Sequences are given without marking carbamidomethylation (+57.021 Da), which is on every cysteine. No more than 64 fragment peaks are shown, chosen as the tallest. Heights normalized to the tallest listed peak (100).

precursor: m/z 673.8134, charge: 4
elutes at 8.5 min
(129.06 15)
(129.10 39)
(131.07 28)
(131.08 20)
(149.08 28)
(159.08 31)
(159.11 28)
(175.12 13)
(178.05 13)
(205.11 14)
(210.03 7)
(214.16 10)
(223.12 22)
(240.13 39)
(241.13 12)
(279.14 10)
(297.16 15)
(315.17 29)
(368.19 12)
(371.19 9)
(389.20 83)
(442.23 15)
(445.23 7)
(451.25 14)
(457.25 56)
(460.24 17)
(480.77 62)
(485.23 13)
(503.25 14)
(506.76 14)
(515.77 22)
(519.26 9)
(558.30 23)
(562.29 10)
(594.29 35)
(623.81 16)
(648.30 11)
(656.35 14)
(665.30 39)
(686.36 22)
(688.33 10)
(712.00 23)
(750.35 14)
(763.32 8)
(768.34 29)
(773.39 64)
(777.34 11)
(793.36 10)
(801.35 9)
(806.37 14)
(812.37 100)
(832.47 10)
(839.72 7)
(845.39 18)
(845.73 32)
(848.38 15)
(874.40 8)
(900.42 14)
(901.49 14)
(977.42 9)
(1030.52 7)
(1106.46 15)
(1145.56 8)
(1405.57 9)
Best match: ASVGEDQRQSVCETDEKSQTPGQR
Confidence in the match: 0.99
Other candidates: none in contention
Modified residues: only the fixed ones; Monoisotopic mass: 2691.2154 Da; Share of listed intensity explained: 48%; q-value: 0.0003; Source protein: RIKEN cDNA 4930407I10 gene (4930407I10Rik, D3Z5T8); Location: 929-952; Neutral mass: 2691.224 Da; Order not fixed by the main ion series: Q7-V11, P21-Q23
Identified fragments:
(129.06 15) <n/a>
(129.10 39) <n/a>
(131.07 28) <n/a>
(131.08 20) <a(2)>
(149.08 28) <n/a>
(159.08 31) <b(2)>
(159.11 28) <n/a>
(175.12 13) <y(1)>
(178.05 13) <n/a>
(205.11 14) <n/a>
(210.03 7) <n/a>
(214.16 10) <n/a>
(223.12 22) <n/a>
(240.13 39) <b(3)-H2O>
(241.13 12) <n/a>
(279.14 10) <n/a>
(297.16 15) <b(4)-H2O>
(315.17 29) <b(4)>
(368.19 12) <n/a>
(371.19 9) <n/a>
(389.20 83) <n/a>
(442.23 15) <n/a>
(445.23 7) <n/a>
(451.25 14) <y(8)++>
(457.25 56) <y(4)>
(460.24 17) <n/a>
(480.77 62) <n/a>
(485.23 13) <n/a>
(503.25 14) <n/a>
(506.76 14) <y(9)-H2O++>
(515.77 22) <y(9)++>
(519.26 9) <n/a>
(558.30 23) <y(5)>
(562.29 10) <n/a>
(594.29 35) <n/a>
(623.81 16) <y(11)++>
(648.30 11) <n/a>
(656.35 14) <n/a>
(665.30 39) <n/a>
(686.36 22) <y(6)>
(688.33 10) <y(12)++>
(712.00 23) <y(18)+++>
(750.35 14) <y(19)+++>
(763.32 8) <n/a>
(768.34 29) <y(13)++>
(773.39 64) <y(7)>
(777.34 11) <n/a>
(793.36 10) <y(20)+++>
(801.35 9) <n/a>
(806.37 14) <n/a>
(812.37 100) <y(21)+++>
(832.47 10) <n/a>
(839.72 7) <n/a>
(845.39 18) <y(22)+++>
(845.73 32) <y(22)+++ 13C>
(848.38 15) <n/a>
(874.40 8) <y(23)+++>
(900.42 14) <n/a>
(901.49 14) <y(8)>
(977.42 9) <n/a>
(1030.52 7) <y(9)>
(1106.46 15) <n/a>
(1145.56 8) <y(10)>
(1405.57 9) <n/a>

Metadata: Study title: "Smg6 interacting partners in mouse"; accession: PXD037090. Organism(s): Mus musculus. Protein digestion was performed with trypsin. The mass spectrometer used was LTQ Orbitrap Elite, with HCD as the fragmentation method.